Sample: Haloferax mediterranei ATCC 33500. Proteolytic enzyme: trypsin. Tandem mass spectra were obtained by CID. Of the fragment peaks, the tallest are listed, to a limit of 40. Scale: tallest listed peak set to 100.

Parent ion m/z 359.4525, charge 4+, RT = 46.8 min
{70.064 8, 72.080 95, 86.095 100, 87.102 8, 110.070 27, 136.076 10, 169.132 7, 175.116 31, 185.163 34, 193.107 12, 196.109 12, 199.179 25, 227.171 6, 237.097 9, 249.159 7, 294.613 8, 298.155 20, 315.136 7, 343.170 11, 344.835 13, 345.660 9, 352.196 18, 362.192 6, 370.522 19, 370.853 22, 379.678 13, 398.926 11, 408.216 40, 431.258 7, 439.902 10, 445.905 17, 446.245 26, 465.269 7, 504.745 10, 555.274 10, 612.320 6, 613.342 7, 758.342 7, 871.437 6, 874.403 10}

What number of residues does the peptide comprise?
Its length is 12 residues.

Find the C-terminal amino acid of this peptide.
The residue is arginine (R).

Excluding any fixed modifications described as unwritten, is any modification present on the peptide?
None to report.

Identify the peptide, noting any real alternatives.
{"VILTHLYPHADR": "secure"}

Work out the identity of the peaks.
70.064: immonium P; 72.080: immonium V; 86.095: immonium L/I; 110.070: immonium H; 136.076: immonium Y; 175.116: y1; 185.163: a2; 298.155: y5++; 343.170: y3-H2O; 352.196: internal LTH; 370.522: y9+++; 370.853: y9+++ isotope; 379.678: y6++; 408.216: y10+++; 445.905: y11+++; 504.745: y8++; 555.274: y9++; 758.342: y6; 871.437: y7